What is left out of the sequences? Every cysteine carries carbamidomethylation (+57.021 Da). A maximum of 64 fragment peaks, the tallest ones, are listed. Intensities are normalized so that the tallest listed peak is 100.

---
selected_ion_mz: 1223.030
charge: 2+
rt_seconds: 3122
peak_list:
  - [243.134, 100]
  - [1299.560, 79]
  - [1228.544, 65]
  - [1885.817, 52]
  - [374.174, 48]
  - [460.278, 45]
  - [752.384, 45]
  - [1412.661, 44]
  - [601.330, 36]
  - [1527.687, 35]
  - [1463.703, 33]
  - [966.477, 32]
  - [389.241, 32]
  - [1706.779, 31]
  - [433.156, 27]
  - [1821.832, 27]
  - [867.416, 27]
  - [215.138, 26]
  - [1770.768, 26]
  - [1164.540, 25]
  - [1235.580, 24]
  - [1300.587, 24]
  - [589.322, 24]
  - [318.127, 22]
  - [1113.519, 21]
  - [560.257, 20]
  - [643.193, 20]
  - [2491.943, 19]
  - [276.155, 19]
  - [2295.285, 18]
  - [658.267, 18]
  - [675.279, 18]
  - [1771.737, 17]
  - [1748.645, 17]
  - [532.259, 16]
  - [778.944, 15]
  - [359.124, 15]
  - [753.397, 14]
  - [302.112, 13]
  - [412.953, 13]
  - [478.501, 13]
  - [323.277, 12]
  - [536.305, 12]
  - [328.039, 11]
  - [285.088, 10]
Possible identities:
* IEMWDNEDLADM[Oxidation]VDYEALEK	0.99
Elemental formula: C105H157N23O40S2
Theoretical neutral mass: 2444.0400 Da
Bonds covered: 16 of 19
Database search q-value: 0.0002
Source protein: Pyruvate:ferredoxin oxidoreductase (nifJ, B0MBA7)
Residues the ladder does not order: I1-E2, N6-E7, E19-K20
Matched peaks: 215.138 is a2; 243.134 is b2; 276.155 is y2; 302.112 is internal WD; 318.127 is internal MW; 374.174 is b3; 389.241 is y3; 433.156 is internal MWD; 460.278 is y4; 532.259 is a4; 560.257 is b4; 589.322 is y5; 675.279 is b5; 752.384 is y6; 867.416 is y7; 966.477 is y8; 1113.519 is y9; 1164.540 is y10-CH4SO; 1228.544 is y10; 1235.580 is y11-CH4SO; 1299.560 is y11; 1412.661 is y12; 1527.687 is y13; 1706.779 is y15-CH4SO; 1770.768 is y15; 1885.817 is y16

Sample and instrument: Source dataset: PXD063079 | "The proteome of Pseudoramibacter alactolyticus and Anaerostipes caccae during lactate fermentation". The study covers Anaerostipes caccae and Pseudoramibacter alactolyticus. Conditions of this sample: material: cells; time: mid-exponential phase. Digest: trypsin. Fragment spectra were generated by HCD and measured on Q Exactive.